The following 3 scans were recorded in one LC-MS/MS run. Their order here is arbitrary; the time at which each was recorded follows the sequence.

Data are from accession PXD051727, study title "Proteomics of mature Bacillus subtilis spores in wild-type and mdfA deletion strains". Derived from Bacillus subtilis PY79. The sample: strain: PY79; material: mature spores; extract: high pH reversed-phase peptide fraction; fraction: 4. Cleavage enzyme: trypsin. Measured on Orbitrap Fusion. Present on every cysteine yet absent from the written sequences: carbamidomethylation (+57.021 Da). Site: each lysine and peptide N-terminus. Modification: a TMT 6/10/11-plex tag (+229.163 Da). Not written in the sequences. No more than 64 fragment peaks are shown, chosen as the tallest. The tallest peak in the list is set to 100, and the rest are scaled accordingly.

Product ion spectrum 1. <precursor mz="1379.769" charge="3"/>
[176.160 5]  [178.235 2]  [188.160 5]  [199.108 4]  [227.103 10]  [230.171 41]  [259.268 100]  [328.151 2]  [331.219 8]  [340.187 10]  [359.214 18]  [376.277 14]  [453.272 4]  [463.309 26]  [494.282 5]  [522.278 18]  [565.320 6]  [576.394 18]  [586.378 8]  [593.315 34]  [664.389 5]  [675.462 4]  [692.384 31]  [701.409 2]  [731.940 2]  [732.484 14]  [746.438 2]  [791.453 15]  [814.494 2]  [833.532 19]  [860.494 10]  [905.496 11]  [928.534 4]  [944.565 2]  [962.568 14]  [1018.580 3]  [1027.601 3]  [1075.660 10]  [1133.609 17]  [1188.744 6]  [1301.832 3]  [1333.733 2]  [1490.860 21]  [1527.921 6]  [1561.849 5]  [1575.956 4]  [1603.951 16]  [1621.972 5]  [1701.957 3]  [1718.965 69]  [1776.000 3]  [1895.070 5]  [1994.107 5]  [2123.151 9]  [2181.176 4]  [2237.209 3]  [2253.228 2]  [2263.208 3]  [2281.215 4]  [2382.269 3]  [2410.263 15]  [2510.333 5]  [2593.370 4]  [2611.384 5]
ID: EYAVVNLDKLN(deam)GFAEGTEVTPELLLETGVISK, probability 98%
Assigned peaks: 376.277 is y1, 463.309 is y2, 576.394 is y3, 675.462 is y4, 732.484 is y5, 833.532 is y6, 962.568 is y7, 1075.660 is y8, 1188.744 is y9, 1301.832 is y10, 1527.921 is y12, 359.214 is b1, 522.278 is b2, 593.315 is b3, 692.384 is b4, 791.453 is b5, 905.496 is b6, 1018.580 is b7, 1133.609 is b8, 1490.860 is b9, 1603.951 is b10, 1718.965 is b11, 1776.000 is b12, 1994.107 is b14, 2123.151 is b15, 2281.215 is b17, 2410.263 is b18, 944.565 is y7-H2O, 1701.957 is b11-NH3, 2263.208 is b17-H2O, 2593.370 is b20-NH3, 331.219 is a1, 494.282 is a2, 565.320 is a3, 664.389 is a4, 1575.956 is a10, 2253.228 is a17, 2382.269 is a18, 199.108 is internal TP, 227.103 is internal PE, 328.151 is internal TPE, 340.187 is internal PEL, 453.272 is internal PELL, 586.378 is internal LDK, 701.409 is internal DKLN(deam), 230.171 is tag ion
Retention time: 110.2 min

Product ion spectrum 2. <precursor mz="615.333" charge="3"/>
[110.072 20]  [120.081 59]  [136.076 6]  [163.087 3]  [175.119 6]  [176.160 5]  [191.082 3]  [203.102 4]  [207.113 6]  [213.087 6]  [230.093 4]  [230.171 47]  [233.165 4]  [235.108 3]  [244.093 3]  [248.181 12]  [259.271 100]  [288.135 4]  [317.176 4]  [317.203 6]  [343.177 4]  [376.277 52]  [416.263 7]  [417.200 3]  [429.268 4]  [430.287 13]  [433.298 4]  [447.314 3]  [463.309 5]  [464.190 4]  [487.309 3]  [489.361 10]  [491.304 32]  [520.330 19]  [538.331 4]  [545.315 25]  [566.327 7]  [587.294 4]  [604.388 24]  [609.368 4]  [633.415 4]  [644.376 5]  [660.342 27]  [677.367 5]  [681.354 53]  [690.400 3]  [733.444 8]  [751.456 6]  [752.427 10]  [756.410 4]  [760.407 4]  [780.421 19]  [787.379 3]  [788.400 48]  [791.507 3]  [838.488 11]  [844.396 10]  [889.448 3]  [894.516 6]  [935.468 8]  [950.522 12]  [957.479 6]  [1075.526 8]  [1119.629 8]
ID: SLN(deam)N(deam)QFASFIDK, probability 99%
Assigned peaks: 376.277 is y1, 491.304 is y2, 604.388 is y3, 751.456 is y4, 838.488 is y5, 317.203 is b1, 430.287 is b2, 545.315 is b3, 660.342 is b4, 788.400 is b5, 935.468 is b6, 733.444 is y4-H2O, 1075.526 is b8-H2O, 760.407 is a5, 207.113 is internal SF-CO, 235.108 is internal SF, 244.093 is internal N(deam)Q, 120.081 is imm F, 230.171 is tag ion
Retention time: 76.8 min

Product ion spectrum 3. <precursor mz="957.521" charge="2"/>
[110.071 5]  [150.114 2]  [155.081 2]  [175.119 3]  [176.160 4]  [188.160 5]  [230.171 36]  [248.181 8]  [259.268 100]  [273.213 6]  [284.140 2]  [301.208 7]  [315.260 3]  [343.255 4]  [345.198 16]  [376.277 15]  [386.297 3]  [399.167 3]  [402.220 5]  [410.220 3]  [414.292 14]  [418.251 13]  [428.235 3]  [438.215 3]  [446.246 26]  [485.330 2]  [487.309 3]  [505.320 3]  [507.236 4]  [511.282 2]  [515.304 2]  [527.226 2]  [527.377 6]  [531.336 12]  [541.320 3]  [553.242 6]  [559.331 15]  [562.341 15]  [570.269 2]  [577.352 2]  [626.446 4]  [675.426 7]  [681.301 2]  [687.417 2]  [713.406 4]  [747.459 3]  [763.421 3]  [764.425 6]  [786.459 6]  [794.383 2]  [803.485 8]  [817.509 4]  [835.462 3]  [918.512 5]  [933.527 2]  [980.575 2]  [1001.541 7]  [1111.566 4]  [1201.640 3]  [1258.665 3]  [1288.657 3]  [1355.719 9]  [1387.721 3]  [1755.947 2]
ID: DTLPGPWN(deam)QIGEK, probability 99%
Assigned peaks: 376.277 is y1, 505.320 is y2, 562.341 is y3, 675.426 is y4, 803.485 is y5, 918.512 is y6, 1201.640 is y8, 1258.665 is y9, 1355.719 is y10, 345.198 is b1, 446.246 is b2, 559.331 is b3, 713.406 is b5, 1111.566 is b8, 487.309 is y2-H2O, 786.459 is y5-NH3, 428.235 is b2-H2O, 541.320 is b3-H2O, 418.251 is a2, 531.336 is a3, 399.167 is internal PWN(deam), 438.215 is internal PGPW, 527.226 is internal PWN(deam)Q, 553.242 is internal PGPWN(deam), 681.301 is internal PGPWN(deam)Q, 230.171 is tag ion
Retention time: 75.3 min